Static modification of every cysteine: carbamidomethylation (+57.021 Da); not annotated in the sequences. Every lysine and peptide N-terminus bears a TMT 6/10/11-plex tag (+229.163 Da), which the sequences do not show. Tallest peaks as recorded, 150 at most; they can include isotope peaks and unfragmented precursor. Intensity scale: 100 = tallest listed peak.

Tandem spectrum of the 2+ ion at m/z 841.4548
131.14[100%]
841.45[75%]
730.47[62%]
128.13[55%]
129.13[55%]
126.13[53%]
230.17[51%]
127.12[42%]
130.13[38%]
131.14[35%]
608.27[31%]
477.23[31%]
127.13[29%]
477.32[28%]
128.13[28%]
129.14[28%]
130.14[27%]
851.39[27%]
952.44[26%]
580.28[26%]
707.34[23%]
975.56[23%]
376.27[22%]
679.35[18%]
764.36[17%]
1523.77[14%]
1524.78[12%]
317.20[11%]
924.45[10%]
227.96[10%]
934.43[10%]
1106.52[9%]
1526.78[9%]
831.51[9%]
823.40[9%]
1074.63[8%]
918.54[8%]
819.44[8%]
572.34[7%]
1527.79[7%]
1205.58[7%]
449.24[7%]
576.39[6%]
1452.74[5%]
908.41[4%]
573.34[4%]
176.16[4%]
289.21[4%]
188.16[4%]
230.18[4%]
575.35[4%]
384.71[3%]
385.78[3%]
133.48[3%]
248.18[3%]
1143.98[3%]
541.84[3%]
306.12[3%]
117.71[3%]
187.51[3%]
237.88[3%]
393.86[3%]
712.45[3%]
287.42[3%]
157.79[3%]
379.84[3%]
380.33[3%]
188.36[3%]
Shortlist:
  SCMVGSTPGVTK (secure)
PTMs: only the fixed ones | Molecular formula: C65[13C]8H126N16[15N]2O22S2 | Precursor mass error: +0.3 ppm | Explained intensity: 88% | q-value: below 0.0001 | From protein: Guanine nucleotide-binding protein-like 3 homolog (Ns1, Q8MT06) | Position in protein: 292-303 | Species: Drosophila melanogaster | Measured neutral mass: 1680.895 Da
Peak annotations:
* 131.14 = tag reporter
* 841.45 = precursor 2+
* 730.47 = y5
* 128.13 = tag reporter
* 129.13 = tag reporter
* 126.13 = tag reporter
* 230.17 = whole tag
* 127.12 = tag reporter
* 130.13 = tag reporter
* 131.14 = tag reporter
* 608.27 = b3
* 477.23 = b2
* 127.13 = tag reporter
* 477.32 = y2
* 128.13 = tag reporter
* 129.14 = tag reporter
* 130.14 = tag reporter
* 851.39 = b6
* 952.44 = b7
* 580.28 = a3
* 707.34 = b4
* 975.56 = y8
* 376.27 = y1
* 679.35 = a4
* 764.36 = b5
* 317.20 = b1
* 924.45 = a7
* 934.43 = b7-H2O
* 1106.52 = b9
* 831.51 = y6
* 823.40 = a6
* 1074.63 = y9
* 918.54 = y7
* 1205.58 = b10
* 449.24 = a2
* 576.39 = y3
* 289.21 = a1
* 712.45 = y5-H2O

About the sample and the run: The sample comes from Drosophila melanogaster. Recorded for this sample: material: embryos; time: 18-24 h after egg laying; extract: anti-HA immunoprecipitation; mixed conditions: BRWD3-HA IP and Oregon-R control IP, 3 replicates each. Proteins were subjected to digestion with trypsin. Fragment spectra were generated by HCD and measured on Orbitrap Fusion.